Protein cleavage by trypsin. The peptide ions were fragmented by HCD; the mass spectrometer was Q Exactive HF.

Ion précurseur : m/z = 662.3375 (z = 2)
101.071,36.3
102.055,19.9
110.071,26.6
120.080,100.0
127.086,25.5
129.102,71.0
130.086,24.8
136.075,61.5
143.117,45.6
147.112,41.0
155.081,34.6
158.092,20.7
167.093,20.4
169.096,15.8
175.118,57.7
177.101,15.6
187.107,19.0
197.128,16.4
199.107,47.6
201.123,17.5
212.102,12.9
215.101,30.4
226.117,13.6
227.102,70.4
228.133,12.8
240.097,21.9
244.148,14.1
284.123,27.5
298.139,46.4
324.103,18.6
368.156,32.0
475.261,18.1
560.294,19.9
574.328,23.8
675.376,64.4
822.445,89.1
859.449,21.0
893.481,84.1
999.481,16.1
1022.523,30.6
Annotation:
175.12 → y1 +R
475.26 → y4 +QAT
574.33 → y5 +V
675.38 → y6 +T
822.45 → y7 +F
893.48 → y8 +A
1022.52 → y9 +E
560.29 → y10++ +P
158.09 → y1-NH3
177.10 → a2
284.12 → GPE internal
298.14 → PEA internal
101.07 → Imm-Q
102.06 → Imm-E
120.08 → Imm-F
What it could be: {"FGPEAFTVQATR": "99%"}
Mods: none; Molecular formula: C60H90N16O18; Calculated mass: 1322.6619 Da; Bond coverage: 8 of 11; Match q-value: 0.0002; Order not shown by the fragments: F1-G2, Q9-T11